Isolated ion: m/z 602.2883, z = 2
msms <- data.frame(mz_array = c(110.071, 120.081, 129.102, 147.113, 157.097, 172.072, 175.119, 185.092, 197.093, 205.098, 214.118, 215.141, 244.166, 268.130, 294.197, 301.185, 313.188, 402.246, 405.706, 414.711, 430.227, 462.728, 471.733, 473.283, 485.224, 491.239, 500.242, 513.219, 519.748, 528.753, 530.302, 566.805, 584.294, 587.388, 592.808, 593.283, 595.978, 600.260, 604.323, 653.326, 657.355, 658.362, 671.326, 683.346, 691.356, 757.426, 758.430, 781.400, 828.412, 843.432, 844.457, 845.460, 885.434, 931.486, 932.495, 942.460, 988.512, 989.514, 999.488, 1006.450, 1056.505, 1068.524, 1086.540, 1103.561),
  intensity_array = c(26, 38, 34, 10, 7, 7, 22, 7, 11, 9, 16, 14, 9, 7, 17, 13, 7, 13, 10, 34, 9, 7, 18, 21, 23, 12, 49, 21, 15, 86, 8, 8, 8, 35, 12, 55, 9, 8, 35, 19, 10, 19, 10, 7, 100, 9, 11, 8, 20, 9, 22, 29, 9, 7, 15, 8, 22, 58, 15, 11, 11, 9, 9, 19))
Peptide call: FGGGGHSMAAGVR (confidence 99%)
Modified residues: none
Elemental formula: C50H78N18O15S
Precursor error: +0.5 ppm
Bonds covered: 10 of 12
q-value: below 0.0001
Measured neutral mass: 1202.562 Da
Order not shown by the fragments: A10-V12
Peaks accounted for:
mz,ion
110.071,Imm-H
120.081,Imm-F
129.102,internal GV-CO
157.097,internal GV
172.072,internal GGG
175.119,y1
205.098,b2
402.246,y4
405.706,y8-H2O(2+)
414.711,y8(2+)
462.728,y10-H2O(2+)
471.733,y10(2+)
473.283,y5
485.224,a6
491.239,y11-H2O(2+)
500.242,y11(2+)
513.219,b6
519.748,y12-H2O(2+)
528.753,y12(2+)
593.283,prec-H2O(2+)
604.323,y6
691.356,y7
828.412,y8
885.434,y9
942.460,y10
999.488,y11
1056.505,y12

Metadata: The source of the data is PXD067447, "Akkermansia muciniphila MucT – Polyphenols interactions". Sample organism: Akkermansia muciniphila ATCC BAA-835. Recorded for this sample: strain: MucT (ATCC BAA-835); material: cells; medium: basal medium; treatment: vehicle control; time: 21 h. Digestion protease: trypsin. Instrument: Orbitrap Exploris 480, HCD.